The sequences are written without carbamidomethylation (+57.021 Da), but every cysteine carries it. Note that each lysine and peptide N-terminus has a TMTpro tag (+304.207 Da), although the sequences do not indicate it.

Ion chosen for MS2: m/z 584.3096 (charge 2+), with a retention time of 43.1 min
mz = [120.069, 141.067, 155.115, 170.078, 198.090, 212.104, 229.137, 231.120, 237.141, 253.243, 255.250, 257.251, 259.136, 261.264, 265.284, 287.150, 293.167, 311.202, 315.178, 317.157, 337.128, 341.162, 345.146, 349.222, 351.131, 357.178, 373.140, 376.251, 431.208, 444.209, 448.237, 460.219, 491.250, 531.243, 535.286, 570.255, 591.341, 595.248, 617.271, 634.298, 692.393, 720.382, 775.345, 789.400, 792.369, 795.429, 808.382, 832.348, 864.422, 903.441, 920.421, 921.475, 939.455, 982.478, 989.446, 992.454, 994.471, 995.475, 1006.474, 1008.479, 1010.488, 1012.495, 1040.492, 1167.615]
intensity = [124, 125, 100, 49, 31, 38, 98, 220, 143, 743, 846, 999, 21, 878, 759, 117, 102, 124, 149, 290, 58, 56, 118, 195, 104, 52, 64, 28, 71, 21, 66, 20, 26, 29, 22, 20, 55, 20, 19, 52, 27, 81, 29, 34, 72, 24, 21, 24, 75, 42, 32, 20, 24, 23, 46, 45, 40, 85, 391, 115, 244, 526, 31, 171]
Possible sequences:
1. ASAGECLR [high, 90%]
Modifications: only the fixed ones | Elemental formula: C41[13C]7H83N13[15N]2O16S | Monoisotopic mass: 1166.6038 Da | Share of listed intensity explained: 7% | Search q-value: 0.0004 | Order taken from the database: S2-A3, C6-R8
Peak assignments:
parent 1167.615
b5 720.382
y7 792.369
y3-NH3 431.208
y3 448.237
b4 591.341
y5 634.298
y7-NH3 775.345
b1 376.251
a5 692.393
y5-NH3 617.271

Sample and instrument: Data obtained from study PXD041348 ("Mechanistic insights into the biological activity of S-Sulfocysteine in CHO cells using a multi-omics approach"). The origin of the sample is Cricetulus griseus. Sample details: run type: fraction series; strain: CHO-K1 GS; material: cells; extract: tryptic peptides, high pH reversed-phase fraction; fraction: fraction 1. The protein sample was treated with trypsin for digestion. Source instrument: timsTOF Pro.